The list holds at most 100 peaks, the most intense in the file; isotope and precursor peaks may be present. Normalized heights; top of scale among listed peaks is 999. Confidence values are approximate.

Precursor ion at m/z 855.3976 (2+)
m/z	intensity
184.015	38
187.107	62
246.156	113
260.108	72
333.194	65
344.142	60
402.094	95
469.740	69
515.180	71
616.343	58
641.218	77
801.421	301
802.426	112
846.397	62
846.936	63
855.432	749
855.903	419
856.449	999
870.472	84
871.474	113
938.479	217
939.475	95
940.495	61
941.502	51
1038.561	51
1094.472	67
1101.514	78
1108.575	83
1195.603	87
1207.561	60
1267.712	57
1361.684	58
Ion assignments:
mz,ion
246.156,y2
616.343,y5
801.421,y7
938.479,y8
469.740,y8++
1108.575,y10
1195.603,y11
402.094,b3
515.180,b4
1094.472,b10
1207.561,b11
641.218,b6-H2O
846.397,prec-H2O++
802.426,y7 13C
939.475,y8 13C
Peptide candidates: {"C(+39.99)EELSGLHGQLQEAR": 0.70, "anything else": 0.30}
Measured neutral mass: 1708.781 Da

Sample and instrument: Taxonomy: Homo sapiens. Conditions of this sample: material: retinal pigment epithelium, organelle-enriched fraction; clinical group: early AMD (Minnesota Grading System stage 2). Proteins were proteolysed with trypsin. Acquired on Orbitrap Fusion Lumos.